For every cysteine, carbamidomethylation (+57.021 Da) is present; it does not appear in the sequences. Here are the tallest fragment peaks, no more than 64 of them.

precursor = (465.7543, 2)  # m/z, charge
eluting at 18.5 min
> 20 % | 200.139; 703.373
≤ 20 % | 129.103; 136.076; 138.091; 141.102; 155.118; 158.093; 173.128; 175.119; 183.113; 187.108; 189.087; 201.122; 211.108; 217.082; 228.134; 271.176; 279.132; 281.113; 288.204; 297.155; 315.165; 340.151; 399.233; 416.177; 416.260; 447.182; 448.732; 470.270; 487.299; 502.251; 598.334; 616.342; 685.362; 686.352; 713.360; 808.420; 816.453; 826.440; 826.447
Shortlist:
  NLSEAQLR (99%)
Modifications: none
Elemental formula: C38H67N13O14
Theoretical neutral mass: 929.4930 Da
Explained intensity: 82%
Backbone bonds with an ion: 7 of 7
Protein: Calmodulin-like protein 5 (CALML5, Q9NZT1)
Protein positions: 43-50
Protein's organism: Homo sapiens
Observed mass: 929.494 Da
Order not fixed by the main ion series: none
Assignments:
y1 +R	175.119
y2 +L	288.204
y3 +Q	416.260
y4 +A	487.299
y5 +E	616.342
y6 +S	703.373
y7 +L	816.453
b2 +NL	228.134
b3 +S	315.165
y1-NH3	158.093
y2-NH3	271.176
y3-NH3	399.233
y4-NH3	470.270
y5-H2O	598.334
y6-H2O	685.362
y6-NH3	686.352
b2-NH3	211.108
b3-H2O	297.155
a2	200.139
int LS-CO	173.128
int LS-H2O	183.113
int SE-CO	189.087
int LS	201.122
int SE	217.082
int SEAQ	416.177

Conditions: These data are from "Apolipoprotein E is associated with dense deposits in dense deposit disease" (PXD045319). Source species: Homo sapiens. Conditions of this sample: material: laser-microdissected glomeruli (FFPE kidney biopsy). The peptides result from digestion with trypsin.